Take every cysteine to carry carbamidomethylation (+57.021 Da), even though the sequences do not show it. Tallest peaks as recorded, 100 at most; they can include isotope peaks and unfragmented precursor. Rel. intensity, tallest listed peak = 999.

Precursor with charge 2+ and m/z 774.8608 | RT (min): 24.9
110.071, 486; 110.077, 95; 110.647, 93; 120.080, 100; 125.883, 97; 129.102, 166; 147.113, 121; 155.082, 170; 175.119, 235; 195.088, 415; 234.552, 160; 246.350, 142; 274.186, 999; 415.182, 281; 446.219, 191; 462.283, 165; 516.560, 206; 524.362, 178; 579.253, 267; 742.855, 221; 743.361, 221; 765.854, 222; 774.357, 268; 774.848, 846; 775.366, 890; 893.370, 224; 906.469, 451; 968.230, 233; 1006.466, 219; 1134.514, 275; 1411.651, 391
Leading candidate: HGM(ox)TEAPGYSIDVR
Confidence: high, 90%
Close rivals: none
Matched intensity: 45%
Protein match: Kinase, PfkB family (ANACAC_00494, B0MAB9)
Protein's organism: Anaerostipes caccae
Observed mass: 1547.707 Da
Residues whose order the peaks leave open: M3-A6, P7-D12
Identified fragments:
ion	m/z
y(2)+	274.186
Imm-H	110.071
y(8)+	906.469
b(2)+	195.088
y(13)+	1411.651
b(6)-CH4SO+	579.253
y(1)+	175.119
parent-H2O++	765.854
parent-CH4SO++ iso1	743.361
parent-CH4SO++	742.855
internal PG	155.082

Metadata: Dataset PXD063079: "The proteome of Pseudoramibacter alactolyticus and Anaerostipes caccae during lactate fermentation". The study's record names Anaerostipes caccae and Pseudoramibacter alactolyticus. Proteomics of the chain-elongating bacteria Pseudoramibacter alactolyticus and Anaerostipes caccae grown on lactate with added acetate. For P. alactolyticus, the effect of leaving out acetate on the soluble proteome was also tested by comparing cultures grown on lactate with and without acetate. Recorded for this sample: material: cells; time: mid-exponential phase. Enzyme used for proteolysis: trypsin. Setup: Q Exactive, HCD.